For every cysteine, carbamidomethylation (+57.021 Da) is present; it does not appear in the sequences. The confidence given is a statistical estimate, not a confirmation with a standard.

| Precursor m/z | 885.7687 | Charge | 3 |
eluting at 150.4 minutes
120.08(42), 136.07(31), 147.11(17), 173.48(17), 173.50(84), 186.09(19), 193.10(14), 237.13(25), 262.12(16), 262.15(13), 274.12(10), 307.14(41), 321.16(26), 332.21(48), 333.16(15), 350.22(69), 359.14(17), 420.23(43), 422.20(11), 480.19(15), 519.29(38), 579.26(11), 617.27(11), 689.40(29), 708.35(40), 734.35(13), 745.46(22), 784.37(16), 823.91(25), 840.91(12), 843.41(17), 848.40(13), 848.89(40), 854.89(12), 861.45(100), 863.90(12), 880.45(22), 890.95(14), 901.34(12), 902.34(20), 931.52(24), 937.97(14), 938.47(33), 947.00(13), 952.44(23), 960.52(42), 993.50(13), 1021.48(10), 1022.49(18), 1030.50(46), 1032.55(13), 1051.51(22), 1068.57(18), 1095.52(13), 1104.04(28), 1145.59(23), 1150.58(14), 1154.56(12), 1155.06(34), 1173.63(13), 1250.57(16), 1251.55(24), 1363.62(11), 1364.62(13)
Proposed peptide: HVIPM[Oxidation]NPNTDDLFNAVGDGIVLCK (99%)
Modified residues: oxidation on M5 | Molecular formula: C115H183N31O37S2 | Bonds covered: 13 of 23 | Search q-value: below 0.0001 | From protein: Plastin-2 (Lcp1, Q61233) | Protein positions: 142-165 | Order not shown by the fragments: H1-V2, P4-N6, P7-D11, N14-A15, G17-D18, G19-I20
Fragment assignments: 120.08 (immonium F) | 147.11 (y(1)+) | 186.09 (NA internal) | 237.13 (b(2)+) | 262.12 (FN internal) | 274.12 (LC internal) | 307.14 (y(2)+) | 332.21 (b(3)-H2O+) | 333.16 (FNA internal) | 350.22 (b(3)+) | 359.14 (PM[Oxidation]N internal) | 420.23 (y(3)+) | 519.29 (y(4)+) | 617.27 (b(11)-NH3++) | 689.40 (y(6)+) | 708.35 (b(6)+) | 848.40 (b(15)++) | 861.45 (y(8)+) | 960.52 (y(9)+) | 1022.49 (y(19)-H2O++) | 1145.59 (y(11)+) | 1250.57 (b(11)+) | 1363.62 (b(12)+) | 1364.62 (b(12)+ 13C)

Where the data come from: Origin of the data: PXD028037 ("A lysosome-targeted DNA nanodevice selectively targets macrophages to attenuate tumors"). The sample is from Mus musculus. The proteins underwent trypsin digestion. Fragmentation by HCD; spectra measured on Orbitrap Fusion Lumos.